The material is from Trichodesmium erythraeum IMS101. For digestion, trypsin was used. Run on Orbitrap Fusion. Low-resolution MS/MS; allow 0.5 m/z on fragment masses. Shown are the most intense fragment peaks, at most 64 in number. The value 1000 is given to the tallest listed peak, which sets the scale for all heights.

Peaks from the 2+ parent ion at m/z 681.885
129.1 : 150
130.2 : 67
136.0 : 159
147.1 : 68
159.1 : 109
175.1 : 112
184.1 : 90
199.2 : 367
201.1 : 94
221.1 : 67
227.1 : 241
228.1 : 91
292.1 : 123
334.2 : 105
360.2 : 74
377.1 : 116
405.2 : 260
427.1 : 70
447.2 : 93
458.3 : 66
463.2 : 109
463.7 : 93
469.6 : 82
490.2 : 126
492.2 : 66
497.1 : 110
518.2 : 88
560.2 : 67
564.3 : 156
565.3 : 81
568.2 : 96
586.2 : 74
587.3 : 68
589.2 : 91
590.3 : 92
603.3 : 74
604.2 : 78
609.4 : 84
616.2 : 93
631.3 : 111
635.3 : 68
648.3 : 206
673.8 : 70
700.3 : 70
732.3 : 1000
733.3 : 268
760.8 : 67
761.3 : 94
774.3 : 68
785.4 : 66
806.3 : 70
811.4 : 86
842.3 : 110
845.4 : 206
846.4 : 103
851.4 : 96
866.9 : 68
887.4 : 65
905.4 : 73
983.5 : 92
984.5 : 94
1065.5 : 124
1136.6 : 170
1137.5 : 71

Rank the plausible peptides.
- ILAGYLPATSGTAK (confidence 0.99)

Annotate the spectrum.
mz,ion
147.1,y1
463.2,y5
564.3,y6
635.3,y7
732.3,y8
845.4,y9
1065.5,y11
1136.6,y12
227.1,b2
518.2,b5
631.3,b6
129.1,y1-18
201.1,y2-17
199.2,a2
490.2,a5
603.3,a6
700.3,a7
136.0,Imm-Y
733.3,y8 isotope
846.4,y9 isotope
1137.5,y12 isotope

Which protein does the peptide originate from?
ABC transporter related (Tery_2411, Q112E6), residues 46 to 59.

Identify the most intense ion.
The peak at m/z 732.3 is y8: the last 8 residues (PATSGTAK), charge 1+.

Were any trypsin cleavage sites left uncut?
There are none.